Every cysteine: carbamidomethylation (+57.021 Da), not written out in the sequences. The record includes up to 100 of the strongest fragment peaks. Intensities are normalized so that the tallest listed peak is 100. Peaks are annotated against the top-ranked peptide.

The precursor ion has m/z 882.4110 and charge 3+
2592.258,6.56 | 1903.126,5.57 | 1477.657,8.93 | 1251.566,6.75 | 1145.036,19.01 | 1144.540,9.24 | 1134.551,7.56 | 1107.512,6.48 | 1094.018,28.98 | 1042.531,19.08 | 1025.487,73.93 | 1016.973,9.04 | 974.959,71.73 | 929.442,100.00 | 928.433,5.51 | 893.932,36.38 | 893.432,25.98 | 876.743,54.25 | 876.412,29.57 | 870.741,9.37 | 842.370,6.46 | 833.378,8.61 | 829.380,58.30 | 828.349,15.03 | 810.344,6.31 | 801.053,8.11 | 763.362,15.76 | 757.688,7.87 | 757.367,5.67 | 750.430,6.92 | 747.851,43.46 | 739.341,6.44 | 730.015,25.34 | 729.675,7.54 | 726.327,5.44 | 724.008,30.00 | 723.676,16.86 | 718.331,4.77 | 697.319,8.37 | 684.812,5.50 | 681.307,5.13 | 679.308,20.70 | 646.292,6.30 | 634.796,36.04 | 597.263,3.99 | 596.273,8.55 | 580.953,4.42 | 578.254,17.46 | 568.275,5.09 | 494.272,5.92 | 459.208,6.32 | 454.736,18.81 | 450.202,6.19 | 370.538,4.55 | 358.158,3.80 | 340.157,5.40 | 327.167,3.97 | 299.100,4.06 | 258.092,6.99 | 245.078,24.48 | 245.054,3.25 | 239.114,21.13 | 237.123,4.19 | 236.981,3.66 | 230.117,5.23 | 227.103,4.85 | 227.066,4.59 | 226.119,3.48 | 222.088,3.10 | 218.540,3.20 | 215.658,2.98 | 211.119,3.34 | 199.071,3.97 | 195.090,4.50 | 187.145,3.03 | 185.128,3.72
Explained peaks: 494.27 y4; 454.74 y7++; 634.80 y11++; 747.85 y13++; 829.38 y14++; 893.43 y15++; 974.96 y16++; 1025.49 y17++; 1094.02 y18++; 1144.54 y19++; 763.36 y19+++; 801.05 y20+++; 245.08 b2; 358.16 b3; 459.21 b4; 596.27 b5; 697.32 b6; 1107.51 y9-NH3; 1251.57 y11-NH3; 1477.66 y13-NH3; 739.34 y13-NH3++; 1016.97 y17-NH3++; 227.07 b2-H2O; 340.16 b3-H2O; 578.25 b5-H2O; 679.31 b6-H2O; 842.37 b7-H2O; 568.28 a5; 876.41 precursor-H2O+++; 876.74 precursor-NH3+++; 211.12 internal TH-CO; 227.10 internal PE; 239.11 internal TH; 893.93 y15++ iso1; 1145.04 y19++ iso1
Interpretation: EDITHTYKYPEGSSEEREAFTR
Conf.: 99%
Runners-up: none
Modified residues: none
Formula: C114H169N31O42
Theoretical neutral mass: 2644.2041 Da
Mass error: +2.7 ppm
Matched intensity: 65%
Taxon: Homo sapiens
Precursor neutral mass: 2644.211 Da

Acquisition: Organism: Homo sapiens. Sample details: material: cultured colon cancer cells; method: Q Exactive LC-MS/MS. Peptides were generated by digestion with trypsin. How were the ions fragmented? By HCD.